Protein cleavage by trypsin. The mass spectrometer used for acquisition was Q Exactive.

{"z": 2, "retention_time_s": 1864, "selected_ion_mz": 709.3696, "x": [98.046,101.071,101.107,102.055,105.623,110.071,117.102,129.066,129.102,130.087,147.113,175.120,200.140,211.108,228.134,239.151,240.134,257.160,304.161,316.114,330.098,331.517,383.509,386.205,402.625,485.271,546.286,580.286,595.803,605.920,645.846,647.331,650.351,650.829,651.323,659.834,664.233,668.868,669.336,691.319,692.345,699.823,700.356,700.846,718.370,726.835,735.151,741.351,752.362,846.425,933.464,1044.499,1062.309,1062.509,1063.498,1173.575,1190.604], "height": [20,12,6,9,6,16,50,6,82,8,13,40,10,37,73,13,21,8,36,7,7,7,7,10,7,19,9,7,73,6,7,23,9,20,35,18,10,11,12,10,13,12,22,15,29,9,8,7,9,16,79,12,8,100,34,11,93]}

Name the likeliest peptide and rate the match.
VQKESQATLEER (0.99)

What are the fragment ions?
ion	m/z
immonium Q	101.071
immonium K	101.107
immonium E	102.055
y1+	175.120
a2+	200.140
b2-NH3+	211.108
b2+	228.134
int. QK	257.160
y2+	304.161
b7++	386.205
b4+	485.271
y4+	546.286
y10++	595.803
y5+	647.331
y11-H2O++	650.829
y11-NH3++	651.323
y11++	659.834
b6+	700.356
p-NH3++	700.846
y6+	718.370
y7+	846.425
y8+	933.464
y9-H2O+	1044.499
y9+	1062.509
y10-NH3+	1173.575
y10+	1190.604